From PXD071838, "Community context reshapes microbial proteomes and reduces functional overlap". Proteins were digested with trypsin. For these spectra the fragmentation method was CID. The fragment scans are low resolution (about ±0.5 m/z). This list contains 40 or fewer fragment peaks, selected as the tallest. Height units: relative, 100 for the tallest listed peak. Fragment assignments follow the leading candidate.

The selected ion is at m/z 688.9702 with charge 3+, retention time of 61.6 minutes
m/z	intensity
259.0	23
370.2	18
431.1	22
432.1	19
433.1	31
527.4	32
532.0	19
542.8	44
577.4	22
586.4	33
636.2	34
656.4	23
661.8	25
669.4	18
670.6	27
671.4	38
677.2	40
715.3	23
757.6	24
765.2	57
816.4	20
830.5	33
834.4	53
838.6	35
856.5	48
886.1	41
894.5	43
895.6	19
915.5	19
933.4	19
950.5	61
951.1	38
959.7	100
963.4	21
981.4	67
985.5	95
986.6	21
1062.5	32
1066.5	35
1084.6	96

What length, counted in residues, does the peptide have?
It contains 19 residues.

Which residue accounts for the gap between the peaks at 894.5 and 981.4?
A residue mass of 87.0, that of serine (S), matches the observed gap of 86.9.

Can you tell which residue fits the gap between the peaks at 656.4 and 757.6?
The match is threonine (T): gap 101.2, residue mass 101.0.

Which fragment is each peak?
636.2	y5
765.2	y6 +E
894.5	y7 +E
981.4	y8 +S
527.4	b6
656.4	b7 +E
757.6	b8 +T
856.5	b9 +V
985.5	b10 +E
1084.6	b11 +V
542.8	b11^2
586.4	b12^2 +S
715.3	b14^2 +EE
830.5	b16^2 +ET
959.7	b18^2 +EE
963.4	y8-18
577.4	b12-18^2
886.1	b17-18^2
950.5	b18-18^2
895.6	y7+i
986.6	b10+i

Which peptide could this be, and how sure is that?
AAAALEETVEVSEEETEEE
Reliability: 0.99
Other contenders: none close

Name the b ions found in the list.
b6, b7, b8, b9, b10, b11, b12, b14, b16 and b18.